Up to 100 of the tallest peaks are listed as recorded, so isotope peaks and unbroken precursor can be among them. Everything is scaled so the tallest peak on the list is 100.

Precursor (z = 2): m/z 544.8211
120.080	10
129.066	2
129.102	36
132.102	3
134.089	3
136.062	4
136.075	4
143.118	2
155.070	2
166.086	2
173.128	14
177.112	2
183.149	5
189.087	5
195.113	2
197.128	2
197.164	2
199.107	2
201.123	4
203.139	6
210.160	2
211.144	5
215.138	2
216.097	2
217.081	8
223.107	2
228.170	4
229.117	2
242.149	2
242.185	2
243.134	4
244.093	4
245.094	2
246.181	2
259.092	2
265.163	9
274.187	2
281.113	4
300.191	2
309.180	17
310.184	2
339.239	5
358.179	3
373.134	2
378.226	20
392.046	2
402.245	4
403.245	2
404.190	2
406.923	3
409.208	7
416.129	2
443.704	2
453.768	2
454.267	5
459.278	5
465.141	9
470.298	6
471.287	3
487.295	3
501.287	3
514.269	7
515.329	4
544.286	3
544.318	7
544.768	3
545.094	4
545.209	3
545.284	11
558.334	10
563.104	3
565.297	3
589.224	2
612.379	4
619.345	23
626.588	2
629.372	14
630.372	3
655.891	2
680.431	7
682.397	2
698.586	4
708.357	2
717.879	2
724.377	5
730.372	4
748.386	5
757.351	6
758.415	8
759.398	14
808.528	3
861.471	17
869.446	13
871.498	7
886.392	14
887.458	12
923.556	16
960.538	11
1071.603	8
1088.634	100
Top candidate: KVIEPLKDF (confidence 0.99)
Modifications: none; Formula: C52H85N11O14; Calculated mass: 1087.6277 Da; Mass error: -0.1 ppm; Backbone bonds with an ion: 7 of 8; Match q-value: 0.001; Organism: Homo sapiens; Measured neutral mass: 1087.628 Da
Peak labels: y1 = 166.086 | y2 = 281.113 | y3 = 409.208 | y5 = 619.345 | y6 = 748.386 | y7 = 861.471 | y8 = 960.538 | b2 = 228.170 | b4 = 470.298 | b6 = 680.431 | b7 = 808.528 | b8 = 923.556 | y6-H2O = 730.372 | b2-H2O = 210.160 | b2-NH3 = 211.144 | b8-NH3^2 = 453.768 | precursor = 1088.634 | internal-PLK = 339.239 | internal-PLKD = 454.267 | imm F = 120.080

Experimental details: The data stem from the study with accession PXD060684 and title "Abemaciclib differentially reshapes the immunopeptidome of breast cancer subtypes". The sample was sourced from Homo sapiens. The sample: strain: CAMA-1; material: cell line; health: breast adenocarcinoma (HR+); treatment: abemaciclib. No digest: the peptides were measured without adding a protease. These spectra were measured on LTQ FT.